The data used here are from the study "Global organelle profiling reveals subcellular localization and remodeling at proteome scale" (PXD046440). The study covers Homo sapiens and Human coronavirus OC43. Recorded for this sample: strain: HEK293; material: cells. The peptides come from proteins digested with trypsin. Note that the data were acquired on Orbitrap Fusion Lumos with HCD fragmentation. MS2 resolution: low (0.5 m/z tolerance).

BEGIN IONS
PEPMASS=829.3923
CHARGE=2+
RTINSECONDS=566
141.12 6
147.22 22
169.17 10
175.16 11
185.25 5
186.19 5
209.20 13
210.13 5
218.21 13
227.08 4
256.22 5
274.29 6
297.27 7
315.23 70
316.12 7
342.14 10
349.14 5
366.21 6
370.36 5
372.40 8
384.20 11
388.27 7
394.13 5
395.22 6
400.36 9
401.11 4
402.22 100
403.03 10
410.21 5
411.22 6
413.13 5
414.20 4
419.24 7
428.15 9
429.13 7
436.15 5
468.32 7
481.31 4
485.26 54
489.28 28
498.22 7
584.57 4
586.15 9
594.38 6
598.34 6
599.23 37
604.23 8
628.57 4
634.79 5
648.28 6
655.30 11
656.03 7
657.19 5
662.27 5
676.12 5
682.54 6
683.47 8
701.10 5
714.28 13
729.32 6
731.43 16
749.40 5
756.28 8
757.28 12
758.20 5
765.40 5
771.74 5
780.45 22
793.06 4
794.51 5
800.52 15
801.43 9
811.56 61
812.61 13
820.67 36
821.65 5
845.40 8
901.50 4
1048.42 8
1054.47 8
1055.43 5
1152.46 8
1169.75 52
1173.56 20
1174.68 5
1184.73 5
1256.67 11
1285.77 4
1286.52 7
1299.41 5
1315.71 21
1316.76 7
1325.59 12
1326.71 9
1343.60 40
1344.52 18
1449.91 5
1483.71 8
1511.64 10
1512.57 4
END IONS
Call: RVNN(deam)GNTAPEDSSPAK
Reliability: very high
Mods: deamidation on N4 | Chemical formula: C66H108N22O28 | Mass error: -0.2 ppm | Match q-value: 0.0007 | Source protein: Poly [ADP-ribose] polymerase 2 (PARP2, Q9UGN5) | Location: 22-37 | Protein's organism: Homo sapiens | Measured neutral mass: 1656.770 Da
Fragment ions: 147.22 y1, 218.21 y2, 256.22 b2, 297.27 y3-18, 315.23 y3, 342.14 a3, 370.36 b3, 384.20 y4-18, 402.22 y4, 403.03 y4 M+1, 468.32 b4-17, 485.26 b4, 489.28 y5, 604.23 y6, 729.32 a7, 757.28 b7, 758.20 b7 M+1, 820.67 parent-18^2, 901.50 y9, 1054.47 b10, 1055.43 b10 M+1, 1152.46 b11-17, 1173.56 y12, 1174.68 y12 M+1, 1256.67 b12, 1325.59 b13-18, 1326.71 b13-18 M+1, 1343.60 b13, 1344.52 b13 M+1, 1511.64 b15, 1512.57 b15 M+1